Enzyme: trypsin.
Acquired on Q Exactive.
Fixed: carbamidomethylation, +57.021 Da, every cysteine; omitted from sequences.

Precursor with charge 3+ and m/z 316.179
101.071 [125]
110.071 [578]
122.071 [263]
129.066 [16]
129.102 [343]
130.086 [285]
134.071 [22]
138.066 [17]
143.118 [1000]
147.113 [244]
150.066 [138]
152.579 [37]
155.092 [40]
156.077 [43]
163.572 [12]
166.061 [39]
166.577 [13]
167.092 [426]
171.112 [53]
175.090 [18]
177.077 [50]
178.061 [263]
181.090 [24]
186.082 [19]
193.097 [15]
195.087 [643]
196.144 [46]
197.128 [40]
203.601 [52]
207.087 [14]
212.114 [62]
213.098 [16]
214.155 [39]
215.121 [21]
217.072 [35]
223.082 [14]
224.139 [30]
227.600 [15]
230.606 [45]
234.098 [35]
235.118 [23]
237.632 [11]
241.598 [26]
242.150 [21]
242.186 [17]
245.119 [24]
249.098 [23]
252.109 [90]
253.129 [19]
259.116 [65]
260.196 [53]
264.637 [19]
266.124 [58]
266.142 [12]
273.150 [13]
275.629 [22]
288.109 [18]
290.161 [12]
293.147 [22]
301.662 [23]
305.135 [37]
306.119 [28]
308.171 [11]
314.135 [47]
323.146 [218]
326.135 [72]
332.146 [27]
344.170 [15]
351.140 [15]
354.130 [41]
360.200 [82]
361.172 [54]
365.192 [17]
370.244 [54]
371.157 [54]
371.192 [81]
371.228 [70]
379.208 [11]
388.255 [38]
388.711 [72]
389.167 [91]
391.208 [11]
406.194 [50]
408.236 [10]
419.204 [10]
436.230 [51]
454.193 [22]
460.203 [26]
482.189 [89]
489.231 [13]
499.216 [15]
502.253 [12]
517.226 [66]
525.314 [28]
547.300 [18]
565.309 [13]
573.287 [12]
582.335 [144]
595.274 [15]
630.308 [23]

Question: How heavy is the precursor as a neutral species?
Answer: 945.515 Da [(m/z − 1.00728) × 3].

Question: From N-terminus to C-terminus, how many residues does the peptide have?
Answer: Residue count: 9.

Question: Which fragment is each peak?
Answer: 147.113 is y1 | 260.196 is y2 | 388.255 is y3 | 525.314 is y4 | 582.335 is y5 | 360.200 is y6(2+) | 388.711 is y7(2+) | 171.112 is b2 | 365.192 is b4 | 344.170 is b7(2+) | 129.102 is y1-H2O | 130.086 is y1-NH3 | 242.186 is y2-H2O | 370.244 is y3-H2O | 371.228 is y3-NH3 | 565.309 is y5-NH3 | 143.118 is a2 | 252.109 is internal-GHG | 308.171 is internal-LGH | 323.146 is internal-GHQ | 332.146 is internal-HGH | 379.208 is internal-HQL | 389.167 is internal-GHGH | 436.230 is internal-GHQL | 460.203 is internal-HGHQ | 101.071 is imm(Q) | 110.071 is imm(H)

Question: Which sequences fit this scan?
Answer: GLGHGHQLK
Probability: 99%

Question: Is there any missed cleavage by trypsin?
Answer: It has none.

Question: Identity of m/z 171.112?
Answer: The ion at m/z 171.112 is b2, corresponding to the first 2 residues (GL), charge 1+.